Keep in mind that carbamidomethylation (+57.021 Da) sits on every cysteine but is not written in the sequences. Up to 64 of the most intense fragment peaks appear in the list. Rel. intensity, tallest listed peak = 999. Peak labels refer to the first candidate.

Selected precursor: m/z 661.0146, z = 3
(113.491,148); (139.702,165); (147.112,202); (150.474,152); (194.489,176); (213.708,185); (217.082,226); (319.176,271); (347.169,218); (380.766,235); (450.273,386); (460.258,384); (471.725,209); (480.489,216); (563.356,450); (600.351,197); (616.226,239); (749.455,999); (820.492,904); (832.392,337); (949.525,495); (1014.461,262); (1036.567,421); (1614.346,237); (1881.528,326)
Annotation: 749.46: y7, 820.49: y8, 949.53: y9, 563.36: y5, 1036.57: y10, 450.27: y4, 460.26: b5, 832.39: b8, 319.18: a4, 217.08: internal SE, 347.17: b4, 147.11: y1
Assignment: AGAFIQEDISEASVIFGVK
Match confidence: secure
Theoretical neutral mass: 1980.0204 Da
Error: +0.8 ppm
Matched intensity: 66%
Neutral mass: 1980.022 Da

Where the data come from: The sample is from Lepeophtheirus salmonis. Sample conditions: material: cement (egg string material); time: adult female; extract: SDS-PAGE gel band at 100 kDa. For digestion, trypsin was used. Acquisition details: instrument Orbitrap Eclipse, fragmentation HCD.